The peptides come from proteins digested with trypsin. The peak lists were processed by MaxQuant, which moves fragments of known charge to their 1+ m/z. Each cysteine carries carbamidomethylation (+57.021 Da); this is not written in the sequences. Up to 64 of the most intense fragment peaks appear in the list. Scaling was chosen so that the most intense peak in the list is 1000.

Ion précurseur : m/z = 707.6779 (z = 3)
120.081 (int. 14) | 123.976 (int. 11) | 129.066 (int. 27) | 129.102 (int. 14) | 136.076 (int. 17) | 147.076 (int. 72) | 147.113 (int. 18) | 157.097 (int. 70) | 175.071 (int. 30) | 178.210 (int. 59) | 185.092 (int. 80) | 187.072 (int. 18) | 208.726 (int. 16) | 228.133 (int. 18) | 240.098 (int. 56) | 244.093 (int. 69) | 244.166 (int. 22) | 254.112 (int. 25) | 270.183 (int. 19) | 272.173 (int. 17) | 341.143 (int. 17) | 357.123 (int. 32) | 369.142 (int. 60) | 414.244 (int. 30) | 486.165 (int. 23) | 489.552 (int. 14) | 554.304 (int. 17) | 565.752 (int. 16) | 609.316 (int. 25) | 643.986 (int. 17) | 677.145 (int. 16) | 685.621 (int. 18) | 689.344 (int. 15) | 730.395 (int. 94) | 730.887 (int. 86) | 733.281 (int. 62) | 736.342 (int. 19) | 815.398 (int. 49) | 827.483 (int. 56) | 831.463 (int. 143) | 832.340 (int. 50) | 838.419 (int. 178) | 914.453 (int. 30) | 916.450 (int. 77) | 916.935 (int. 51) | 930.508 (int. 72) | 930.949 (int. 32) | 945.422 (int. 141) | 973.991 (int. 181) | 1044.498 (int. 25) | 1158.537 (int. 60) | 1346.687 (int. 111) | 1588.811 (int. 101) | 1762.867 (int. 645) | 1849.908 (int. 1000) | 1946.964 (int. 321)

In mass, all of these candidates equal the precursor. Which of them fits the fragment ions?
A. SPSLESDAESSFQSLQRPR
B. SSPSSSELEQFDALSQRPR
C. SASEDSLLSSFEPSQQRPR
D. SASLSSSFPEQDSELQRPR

Option B, SSPSSSELEQFDALSQRPR. Tally of matched b and y ions: 3 for A, 13 for B, 1 for C and 3 for D.

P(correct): 99%
Identified fragments: 120.081 immonium F; 147.076 a2; 157.097 internal SP-CO; 175.071 b2; 185.092 internal SP; 187.072 internal DA; 254.112 b3-H2O; 272.173 y2; 341.143 b4-H2O; 414.244 y7²⁺; 609.316 y10²⁺; 730.395 y12²⁺; 827.483 y7; 838.419 y14²⁺; 916.450 y16-H2O²⁺; 916.935 b17-NH3²⁺; 973.991 y17²⁺; 1346.687 y11; 1588.811 y13; 1762.867 y15; 1849.908 y16; 1946.964 y17